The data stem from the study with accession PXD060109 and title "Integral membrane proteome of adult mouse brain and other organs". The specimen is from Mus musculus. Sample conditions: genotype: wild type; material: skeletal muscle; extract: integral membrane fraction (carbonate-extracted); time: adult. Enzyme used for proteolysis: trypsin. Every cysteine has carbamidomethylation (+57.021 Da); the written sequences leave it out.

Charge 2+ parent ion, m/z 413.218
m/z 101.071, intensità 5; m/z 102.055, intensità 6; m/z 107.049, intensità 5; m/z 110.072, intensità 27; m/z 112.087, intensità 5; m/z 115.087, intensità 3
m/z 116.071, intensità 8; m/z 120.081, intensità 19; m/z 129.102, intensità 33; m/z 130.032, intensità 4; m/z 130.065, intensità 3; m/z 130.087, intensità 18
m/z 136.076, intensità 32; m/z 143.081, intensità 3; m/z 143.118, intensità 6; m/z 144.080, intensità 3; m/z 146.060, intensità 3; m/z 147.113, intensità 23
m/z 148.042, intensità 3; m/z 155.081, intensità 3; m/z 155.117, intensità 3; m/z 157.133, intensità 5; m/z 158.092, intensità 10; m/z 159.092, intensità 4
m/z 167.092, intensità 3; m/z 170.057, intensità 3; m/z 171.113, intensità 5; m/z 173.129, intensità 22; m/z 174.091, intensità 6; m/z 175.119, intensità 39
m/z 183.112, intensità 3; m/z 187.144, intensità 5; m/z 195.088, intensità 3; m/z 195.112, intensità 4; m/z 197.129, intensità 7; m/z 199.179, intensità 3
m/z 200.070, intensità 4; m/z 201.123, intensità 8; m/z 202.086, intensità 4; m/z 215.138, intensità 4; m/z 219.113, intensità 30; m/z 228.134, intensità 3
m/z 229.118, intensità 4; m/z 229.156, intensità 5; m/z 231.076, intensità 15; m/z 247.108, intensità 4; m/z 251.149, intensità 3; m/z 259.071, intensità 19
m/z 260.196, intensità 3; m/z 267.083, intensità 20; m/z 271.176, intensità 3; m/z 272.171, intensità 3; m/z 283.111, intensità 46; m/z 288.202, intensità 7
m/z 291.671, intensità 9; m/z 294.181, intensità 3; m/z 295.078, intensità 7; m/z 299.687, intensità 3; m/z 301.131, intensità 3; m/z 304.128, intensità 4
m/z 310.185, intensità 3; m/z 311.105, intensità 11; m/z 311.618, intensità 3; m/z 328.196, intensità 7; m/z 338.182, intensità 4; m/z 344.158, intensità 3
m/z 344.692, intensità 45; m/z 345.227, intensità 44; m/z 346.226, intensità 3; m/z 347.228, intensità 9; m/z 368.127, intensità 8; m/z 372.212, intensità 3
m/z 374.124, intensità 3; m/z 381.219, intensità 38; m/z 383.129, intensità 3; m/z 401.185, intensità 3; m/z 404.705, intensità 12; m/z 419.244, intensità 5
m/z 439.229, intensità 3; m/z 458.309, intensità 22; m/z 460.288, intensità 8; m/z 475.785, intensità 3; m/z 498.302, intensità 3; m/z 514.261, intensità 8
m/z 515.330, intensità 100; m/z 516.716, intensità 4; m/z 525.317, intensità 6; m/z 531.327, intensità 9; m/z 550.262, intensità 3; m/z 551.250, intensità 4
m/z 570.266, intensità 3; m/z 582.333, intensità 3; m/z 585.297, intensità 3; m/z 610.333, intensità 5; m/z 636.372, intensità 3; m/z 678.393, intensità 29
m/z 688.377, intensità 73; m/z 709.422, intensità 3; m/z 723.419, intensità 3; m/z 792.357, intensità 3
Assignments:
ion	m/z
y1 +R	175.119
y2 +L	288.202
y3 +G	345.227
y4 +L	458.309
y5 +G	515.330
y6 +Y	678.393
b2 +M(+15.99)Y	311.105
b3 +G	368.127
y1-NH3	158.092
y2-NH3	271.176
y3-NH3	328.196
y5-NH3	498.302
b2-CH4SO	247.108
b3-CH4SO	304.128
a2	283.111
prec-CH4SO²⁺	381.219
prec-NH3²⁺	404.705
internal-GLG	228.134
imm. R-NH3	112.087
imm. Y	136.076
Ranking:
1. M(+15.99)YGLGLR (very high, 99%)
Formula: C36H60N10O10S | Cleavages seen: 6 of 6 | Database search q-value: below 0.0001 | Taxon: Mus musculus